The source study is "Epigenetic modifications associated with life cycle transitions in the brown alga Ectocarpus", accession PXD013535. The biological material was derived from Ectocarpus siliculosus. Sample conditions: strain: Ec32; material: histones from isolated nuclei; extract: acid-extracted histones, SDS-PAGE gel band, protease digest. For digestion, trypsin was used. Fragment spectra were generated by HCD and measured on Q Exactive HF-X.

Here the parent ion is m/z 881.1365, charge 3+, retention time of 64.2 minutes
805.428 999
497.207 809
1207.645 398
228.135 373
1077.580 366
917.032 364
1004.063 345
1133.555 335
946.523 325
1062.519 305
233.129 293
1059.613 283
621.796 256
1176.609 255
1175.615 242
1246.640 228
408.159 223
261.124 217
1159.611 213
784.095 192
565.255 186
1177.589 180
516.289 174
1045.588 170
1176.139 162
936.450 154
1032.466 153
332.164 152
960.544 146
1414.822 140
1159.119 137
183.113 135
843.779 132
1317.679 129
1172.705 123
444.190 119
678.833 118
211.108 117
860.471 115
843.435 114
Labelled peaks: 946.523 y8, 1059.613 y9 +L, 1172.705 y10 +I, 1414.822 y12 +EL, 917.032 y16^2, 960.544 y17^2 +S, 1004.063 y18^2 +S, 1077.580 y19^2 +M[+15.9949], 1159.119 y20^2 +Y, 1207.645 y21^2 +P, 805.428 y21^3, 228.135 b2 +IN, 1045.588 y19-CH4SO^2, 211.108 b2-NH3, 408.159 internal PYM[+15.9949], 1159.611 y20^2 13C
Leading candidate: INPYM[+15.9949]SSPAHIELILSEKEVQVK
Match confidence: 90%
Also possible: -
PTMs: oxidation on M5 | Elemental formula: C118H193N29O37S | Calculated monoisotopic mass: 2640.3833 Da | Mass error: +1.7 ppm | Share of listed intensity explained: 48% | Bond coverage: 10 of 22 | Protein: 60S ribosomal protein L17 (Esi_0263_0041, D7FU31) | Protein positions: 160-182 | Precursor neutral mass: 2640.388 Da | Residues whose order the peaks leave open: I1-N2, P8-I11, E12-L13, S16-K23